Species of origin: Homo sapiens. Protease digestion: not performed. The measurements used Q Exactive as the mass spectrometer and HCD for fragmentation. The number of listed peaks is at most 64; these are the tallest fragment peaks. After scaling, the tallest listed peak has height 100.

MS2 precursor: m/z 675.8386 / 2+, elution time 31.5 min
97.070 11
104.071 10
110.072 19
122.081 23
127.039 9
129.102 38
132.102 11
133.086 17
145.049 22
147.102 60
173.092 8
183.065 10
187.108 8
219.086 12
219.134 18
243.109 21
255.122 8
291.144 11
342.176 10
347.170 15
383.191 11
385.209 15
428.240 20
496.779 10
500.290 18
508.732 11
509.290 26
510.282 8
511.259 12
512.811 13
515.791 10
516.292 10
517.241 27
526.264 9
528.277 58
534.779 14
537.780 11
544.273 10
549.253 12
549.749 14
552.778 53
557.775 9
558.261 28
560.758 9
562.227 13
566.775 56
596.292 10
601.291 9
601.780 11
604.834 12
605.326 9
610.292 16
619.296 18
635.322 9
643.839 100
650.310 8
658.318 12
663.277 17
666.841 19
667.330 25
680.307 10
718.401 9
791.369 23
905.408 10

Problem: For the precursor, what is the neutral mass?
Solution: 1349.663 Da; that is (m/z − 1.00728) times 2.

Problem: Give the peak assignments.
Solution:
132.102 y1
219.134 y2
562.227 b4
663.277 b5
791.369 b6
905.408 b7
517.241 b8²⁺
566.775 b9²⁺
610.292 b10²⁺
508.732 b8-NH3²⁺
557.775 b9-H2O²⁺
558.261 b9-NH3²⁺
601.291 b10-H2O²⁺
601.780 b10-NH3²⁺
643.839 precursor-CH4SO²⁺
667.330 precursor-NH3²⁺
342.176 internal NQV

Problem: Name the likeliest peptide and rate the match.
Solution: REEM[+15.9949]TKNQVSL
Estimated confidence: very strong

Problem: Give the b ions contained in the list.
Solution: b4, b5, b6, b7, b8, b9 and b10.